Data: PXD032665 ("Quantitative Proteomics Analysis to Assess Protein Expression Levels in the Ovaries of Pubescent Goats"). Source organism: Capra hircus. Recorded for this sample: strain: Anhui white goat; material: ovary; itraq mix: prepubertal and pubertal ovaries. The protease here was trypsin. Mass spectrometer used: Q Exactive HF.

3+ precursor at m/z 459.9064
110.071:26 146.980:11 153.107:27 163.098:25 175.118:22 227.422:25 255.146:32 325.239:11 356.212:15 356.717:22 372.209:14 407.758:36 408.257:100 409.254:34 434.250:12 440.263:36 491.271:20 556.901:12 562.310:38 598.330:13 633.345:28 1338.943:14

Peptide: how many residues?
11 residues.

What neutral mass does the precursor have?
1376.697 Da, calculated as (m/z − 1.00728) × 3.

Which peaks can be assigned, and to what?
175.118 (y1), 440.263 (y4), 598.330 (y6), 434.250 (b1), 491.271 (b2), 562.310 (b3), 633.345 (b4), 255.146 (y2-NH3)

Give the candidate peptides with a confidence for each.
- (+304.21)-EGAAM(+15.99)ASPAPR [confident, 99%]

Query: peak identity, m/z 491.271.
What appears at m/z 491.271 is b2, namely the first 2 residues (EG), charge 1+.

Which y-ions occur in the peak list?
y1, y4 and y6.